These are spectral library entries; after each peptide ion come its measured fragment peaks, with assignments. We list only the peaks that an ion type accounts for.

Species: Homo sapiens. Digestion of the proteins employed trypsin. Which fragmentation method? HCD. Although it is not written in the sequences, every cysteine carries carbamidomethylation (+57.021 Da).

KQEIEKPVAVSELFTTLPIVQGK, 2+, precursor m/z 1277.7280
  129.102 12 y1-H2O
  183.149 5 internal LP-CO
  204.135 6 y2
  211.144 8 internal LP
  240.134 8 b2-NH3
  314.182 10 y3-H2O
  315.166 10 y3-NH3
  332.193 20 y3
  371.192 6 internal QEI
  386.203 8 b3
  431.262 28 y4
  438.271 9 internal PIVQ
  499.288 17 b4
  628.330 26 b5
  641.398 100 y6
  754.483 14 y7
  756.425 56 b6
  855.532 9 y8
  891.987 8 b16-H2O^2
  948.527 6 b17-H2O^2
  952.547 12 b8
  956.578 12 y9
  957.542 6 b17^2
  1023.584 10 b9
  1062.604 7 b19^2
  1103.647 10 y10
  1122.652 19 b10
  1268.727 8 precursor-H2O^2
  1432.807 13 y13
  1531.873 5 y14
  1598.881 6 b14
  1602.912 7 y15
  1799.033 29 y17
  1914.062 19 b17
  1927.131 5 y18
Reliability: almost certain, 99%

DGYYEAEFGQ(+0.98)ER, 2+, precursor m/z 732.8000
  120.081 7 imm(F)
  136.076 100 imm(Y)
  175.119 11 y1
  187.071 1 internal GQ(+0.98)
  265.118 3 internal YE-CO
  293.113 11 internal YE
  304.161 18 y2
  308.122 2 a3
  316.114 2 internal GQ(+0.98)E
  336.117 20 b3
  364.149 3 internal YEA
  490.227 14 y4
  620.271 2 y5-NH3
  637.288 23 y5
  748.322 2 y6-H2O
  766.336 15 y6
  837.368 31 y7
  948.397 6 y8-H2O
  966.416 22 y8
  1129.482 18 y9
Reliability: almost certain, 99%

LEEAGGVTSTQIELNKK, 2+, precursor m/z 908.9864
  129.102 48 y1-H2O
  130.086 10 y1-NH3
  147.112 18 y1
  215.138 44 a2
  243.133 100 b2
  258.108 9 internal EAG
  259.092 10 internal EE
  275.207 16 y2
  330.129 11 internal EEA
  372.176 56 b3
  389.250 24 y3
  443.212 22 b4
  502.334 33 y4
  557.256 17 b6
  628.328 16 a7
  631.376 30 y5
  656.323 19 b7
  687.879 20 y13^2
  723.400 19 y14^2
  744.461 13 y6
  757.370 10 b8
  778.915 15 y15-H2O^2
  787.921 38 y15^2
  852.440 13 y16^2
  899.977 9 precursor-H2O^2
  900.476 16 precursor-NH3^2
  973.569 17 y8
  1060.598 47 y9
  1161.645 96 y10
  1260.717 15 y11
  1317.737 25 y12
  1374.754 48 y13
  1445.797 17 y14
  1446.795 18 y14 M+1
Reliability: almost certain, 99%